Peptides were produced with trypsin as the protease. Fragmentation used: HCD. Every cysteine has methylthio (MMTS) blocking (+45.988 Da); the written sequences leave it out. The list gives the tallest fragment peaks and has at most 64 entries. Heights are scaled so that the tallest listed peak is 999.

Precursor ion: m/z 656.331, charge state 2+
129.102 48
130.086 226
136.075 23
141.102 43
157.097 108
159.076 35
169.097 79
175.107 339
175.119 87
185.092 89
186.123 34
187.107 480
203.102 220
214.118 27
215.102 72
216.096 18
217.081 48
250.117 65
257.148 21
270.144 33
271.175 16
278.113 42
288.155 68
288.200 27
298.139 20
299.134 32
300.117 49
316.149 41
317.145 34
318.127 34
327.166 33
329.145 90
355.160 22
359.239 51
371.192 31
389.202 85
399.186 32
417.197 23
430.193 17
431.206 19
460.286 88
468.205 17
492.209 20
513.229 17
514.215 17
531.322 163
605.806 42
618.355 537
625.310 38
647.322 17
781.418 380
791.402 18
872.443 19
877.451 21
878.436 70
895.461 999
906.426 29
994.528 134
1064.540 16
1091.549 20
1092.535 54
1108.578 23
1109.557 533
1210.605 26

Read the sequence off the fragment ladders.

Precursor at m/z 656.331 and 2+, hence neutral mass 1310.647 Da.

For the y series, read from the C-terminus and start from water plus a proton (19.018):
y1 175.119: +156.101 = R
y2 288.200: +113.081 = L/I
y3 359.239: +71.039 = A
y4 460.286: +101.047 = T
y5 531.322: +71.036 = A
y6 618.355: +87.033 = S
y7 781.418: +163.063 = Y
y8 895.461: +114.043 = N
y9 994.528: +99.067 = V
y10 1109.557: +115.029 = possibly D
y11 1210.605: +101.048 = T
The whole peptide (MH+) lies 101.05 above the last y ion, matching T

b series, N-terminal end first, starting from the mass of a proton (1.007):
b2 203.102: +202.095 = a gap (could be A + M, or T + T, in either order)
b3 318.127: +115.025 = possibly D
b4 417.197: +99.070 = V

So far the sequence reads TT{115.025}VNYSATALR, with masses in place of the unread parts. Mass does not tell L from I, so L stands for either.

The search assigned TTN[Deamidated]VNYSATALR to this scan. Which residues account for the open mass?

N[Deamidated] accounts for the 115.025 gap (calc. 115.027).
Whole peptide: calculated 1310.647 Da, measured 1310.647.

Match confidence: secure, 99%
Assignments: {"y1": 175.119, "y2": 288.200, "y3": 359.239, "y4": 460.286, "y5": 531.322, "y6": 618.355, "y7": 781.418, "y8": 895.461, "y9": 994.528, "y10": 1109.557, "y11": 1210.605, "y11(2+)": 605.806, "b2": 203.102, "b3": 318.127, "b4": 417.197, "y2-NH3": 271.175, "y8-H2O": 877.451, "y8-NH3": 878.436, "y10-H2O": 1091.549, "y10-NH3": 1092.535, "b2-H2O": 185.092, "b3-H2O": 300.117, "b4-H2O": 399.186, "b5-H2O": 513.229, "b5-NH3": 514.215, "a2": 175.107, "a4": 389.202, "precursor-H2O(2+)": 647.322, "SA internal": 159.076, "VN-CO internal": 186.123, "N[Deamidated]V-CO internal": 187.107, "VN internal": 214.118, "N[Deamidated]V internal": 215.102, "TN[Deamidated] internal": 217.081, "NY-CO internal": 250.117, "NY internal": 278.113, "TN[Deamidated]V-H2O internal": 298.139, "TN[Deamidated]V internal": 316.149, "N[Deamidated]VN internal": 329.145, "TN[Deamidated]VN internal": 430.193, "N[Deamidated]VNY internal": 492.209, "Y immonium": 136.075}